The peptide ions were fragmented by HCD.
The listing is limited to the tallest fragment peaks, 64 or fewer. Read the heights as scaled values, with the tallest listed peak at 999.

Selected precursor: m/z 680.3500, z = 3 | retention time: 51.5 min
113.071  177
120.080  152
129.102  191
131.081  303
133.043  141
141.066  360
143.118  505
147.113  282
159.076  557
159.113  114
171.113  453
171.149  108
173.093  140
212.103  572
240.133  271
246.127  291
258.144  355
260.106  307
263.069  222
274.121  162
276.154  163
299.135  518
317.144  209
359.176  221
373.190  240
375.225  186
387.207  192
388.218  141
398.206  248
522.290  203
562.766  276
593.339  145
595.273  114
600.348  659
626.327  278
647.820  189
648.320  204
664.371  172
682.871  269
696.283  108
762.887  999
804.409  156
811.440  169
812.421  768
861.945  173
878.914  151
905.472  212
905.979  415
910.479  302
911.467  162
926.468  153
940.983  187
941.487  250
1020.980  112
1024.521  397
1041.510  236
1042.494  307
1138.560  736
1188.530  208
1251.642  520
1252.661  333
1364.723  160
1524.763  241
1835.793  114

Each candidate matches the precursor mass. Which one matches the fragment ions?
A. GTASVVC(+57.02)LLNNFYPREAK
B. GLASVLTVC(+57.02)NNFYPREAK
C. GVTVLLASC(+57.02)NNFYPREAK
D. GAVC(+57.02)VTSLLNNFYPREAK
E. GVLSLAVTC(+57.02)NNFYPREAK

Candidate A. The matched b and y ions number 18 for A, 7 for B, 7 for C, 10 for D and 6 for E.

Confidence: secure
Fragment matches: 147.113 y1 +K, 600.348 y5, 910.479 y7 +FY, 1024.521 y8 +N, 1138.560 y9 +N, 1251.642 y10 +L, 626.327 y10²⁺, 1364.723 y11 +L, 682.871 y11²⁺, 1524.763 y12 +C(+57.02), 762.887 y12²⁺, 812.421 y13²⁺ +V, 861.945 y14²⁺ +V, 905.472 y15²⁺ +S, 940.983 y16²⁺ +A, 159.076 b2 +GT, 317.144 b4 +AS, 911.467 b16²⁺, 129.102 y1-H2O, 141.066 b2-H2O, 212.103 b3-H2O, 299.135 b4-H2O, 398.206 b5-H2O, 131.081 a2, 173.093 TA internal, 240.133 ASV-H2O internal, 246.127 C(+57.02)L-CO internal, 258.144 ASV internal, 260.106 VC(+57.02) internal, 274.121 C(+57.02)L internal, 359.176 VVC(+57.02) internal, 373.190 VC(+57.02)L internal, 387.207 C(+57.02)LL internal, 120.080 immonium F, 133.043 immonium C(cam), 905.979 y15²⁺ iso1, 941.487 y16²⁺ iso1